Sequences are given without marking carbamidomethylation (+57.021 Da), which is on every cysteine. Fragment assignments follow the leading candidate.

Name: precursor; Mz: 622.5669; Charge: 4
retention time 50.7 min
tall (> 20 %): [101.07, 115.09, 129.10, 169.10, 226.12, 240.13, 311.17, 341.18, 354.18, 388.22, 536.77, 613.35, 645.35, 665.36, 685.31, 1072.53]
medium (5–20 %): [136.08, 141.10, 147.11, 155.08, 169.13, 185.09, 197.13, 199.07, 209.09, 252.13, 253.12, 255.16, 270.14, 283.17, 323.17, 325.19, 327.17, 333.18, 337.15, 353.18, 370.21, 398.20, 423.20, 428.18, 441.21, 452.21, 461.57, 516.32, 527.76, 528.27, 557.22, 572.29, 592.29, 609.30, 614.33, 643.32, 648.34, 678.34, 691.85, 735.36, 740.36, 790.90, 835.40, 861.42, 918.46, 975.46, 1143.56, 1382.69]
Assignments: 101.07: immonium Q, 129.10: y1-H2O, 141.10: int. AP-CO, 147.11: y1, 155.08: int. PG, 169.10: int. AP, 169.13: int. PV-CO, 185.09: int. SP, 197.13: int. PV, 226.12: int. QP, 240.13: int. PAA, 252.13: b2-H2O, 253.12: b2-NH3, 270.14: b2, 311.17: int. PAAA, 323.17: b3-H2O, 325.19: int. PVQ, 327.17: int. SPAA, 333.18: b6^2+, 341.18: b3, 354.18: int. QPQ, 370.21: y4-H2O, 388.22: y4, 428.18: int. PGGTD, 441.21: int. PQQS, 461.57: y15^3+, 516.32: y5, 527.76: y11-H2O^2+, 528.27: y11-H2O^2+ iso1, 536.77: y11^2+, 557.22: int. PGGTDE, 572.29: y12^2+, 609.30: int. PQQSPA, 643.32: y14^2+, 645.35: y6, 648.34: b6-NH3, 665.36: b6, 691.85: y15^2+, 735.36: y16^2+, 861.42: y8, 918.46: y9, 975.46: y10, 1072.53: y11, 1143.56: y12, 1382.69: y15
Match: (+26.02)-DKAPVQPQQSPAAAPGGTDEKPSGK (strong, 85%)
Mods: an acetaldehyde adduct on the N-terminus
Precursor error: -0.7 ppm
Intensity explained: 82%
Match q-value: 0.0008
Taxon: Homo sapiens
Neutral mass: 2486.238 Da

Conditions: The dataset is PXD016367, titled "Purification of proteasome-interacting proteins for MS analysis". Source species: Homo sapiens. Experimental condition: strain: HCT116; material: cells; genotype: PSMD6-EGFP-3xFLAG knock-in (homozygous); treatment: formaldehyde cross-linking 0.2%; extract: anti-FLAG pull-down, FLAG peptide elution. The sample was digested using trypsin. Acquisition: HCD on Q Exactive.